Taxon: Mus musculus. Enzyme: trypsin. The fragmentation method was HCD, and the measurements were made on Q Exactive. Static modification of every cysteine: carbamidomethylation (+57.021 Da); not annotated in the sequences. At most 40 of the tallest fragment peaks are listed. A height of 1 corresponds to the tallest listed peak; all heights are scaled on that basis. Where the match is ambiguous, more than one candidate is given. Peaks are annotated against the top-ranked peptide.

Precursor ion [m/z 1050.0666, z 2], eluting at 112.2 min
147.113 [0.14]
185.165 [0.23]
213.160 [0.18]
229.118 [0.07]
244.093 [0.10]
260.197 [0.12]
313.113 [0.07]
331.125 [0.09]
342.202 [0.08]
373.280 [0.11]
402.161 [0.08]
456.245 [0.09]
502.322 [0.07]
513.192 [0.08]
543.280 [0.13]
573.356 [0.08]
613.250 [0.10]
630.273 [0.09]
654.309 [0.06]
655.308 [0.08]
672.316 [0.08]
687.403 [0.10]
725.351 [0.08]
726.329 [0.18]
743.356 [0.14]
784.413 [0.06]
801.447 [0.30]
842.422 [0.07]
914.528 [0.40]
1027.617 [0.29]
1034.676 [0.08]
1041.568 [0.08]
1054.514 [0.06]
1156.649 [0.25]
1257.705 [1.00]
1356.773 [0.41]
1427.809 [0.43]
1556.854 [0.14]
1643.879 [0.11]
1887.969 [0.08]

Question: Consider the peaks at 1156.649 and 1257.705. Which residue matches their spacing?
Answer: The distance between the peaks is 101.056, which fits the residue mass of threonine (T), 101.048.

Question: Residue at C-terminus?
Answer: That is lysine (K).

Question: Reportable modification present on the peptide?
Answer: None.

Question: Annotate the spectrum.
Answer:
y1+: 147.113
y2+: 260.197
y3+: 373.280
y4+: 502.322
y5+: 573.356
y6+: 687.403
y7+: 801.447
y8+: 914.528
y9+: 1027.617
y10+: 1156.649
y11+: 1257.705
y12+: 1356.773
y13+: 1427.809
y14+: 1556.854
y15+: 1643.879
b2+: 213.160
b3+: 342.202
b4+: 456.245
b5+: 543.280
b6+: 672.316
b7+: 743.356
b8+: 842.422
y7-NH3+: 784.413
b6-H2O+: 654.309
b7-H2O+: 725.351
b7-NH3+: 726.329
b10-H2O+: 1054.514
a2+: 185.165
int VE: 229.118
int EN: 244.093
int ENS-H2O: 313.113
int ENS: 331.125
int NSEA: 402.161

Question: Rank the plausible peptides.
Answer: IVENSEAVTEILNNAELLK
ID confidence: very high, 99%

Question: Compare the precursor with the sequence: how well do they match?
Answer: m/z calculated: 1050.0652. Resulting error: +1.4 ppm.

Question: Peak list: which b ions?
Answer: b2, b3, b4, b5, b6, b7 and b8.

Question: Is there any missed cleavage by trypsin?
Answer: It has none.

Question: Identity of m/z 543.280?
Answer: m/z 543.280 is due to b5+, that is, the first 5 residues (IVENS), charge 1+.